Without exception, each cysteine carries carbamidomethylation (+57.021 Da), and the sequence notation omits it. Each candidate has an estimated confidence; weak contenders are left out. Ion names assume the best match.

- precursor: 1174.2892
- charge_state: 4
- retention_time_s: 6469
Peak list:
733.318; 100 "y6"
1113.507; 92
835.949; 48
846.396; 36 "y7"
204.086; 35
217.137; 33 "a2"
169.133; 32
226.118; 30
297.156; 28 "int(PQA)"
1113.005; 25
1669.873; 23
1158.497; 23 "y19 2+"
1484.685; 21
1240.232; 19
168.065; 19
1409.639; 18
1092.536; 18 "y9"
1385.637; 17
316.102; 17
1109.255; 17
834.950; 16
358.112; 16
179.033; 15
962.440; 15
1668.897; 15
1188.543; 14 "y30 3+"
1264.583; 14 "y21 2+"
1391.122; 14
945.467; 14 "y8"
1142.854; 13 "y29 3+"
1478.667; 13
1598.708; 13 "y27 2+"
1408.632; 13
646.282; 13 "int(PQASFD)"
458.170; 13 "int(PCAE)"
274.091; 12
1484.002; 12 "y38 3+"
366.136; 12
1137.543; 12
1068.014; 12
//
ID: IMPQASFDQLHMVSETVHDVLHACCKDEQ[Deamidated]GHFVLPCAEEK [0.60]; else IMPQASFDQLHMVSETVHDVLHACCKDEQGHFVLPCAEEK via the M+1 peak [0.15]
Neutral mass: 4693.128 Da

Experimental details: The sample was obtained from Salmo salar. Digested with trypsin. Recorded on Q Exactive.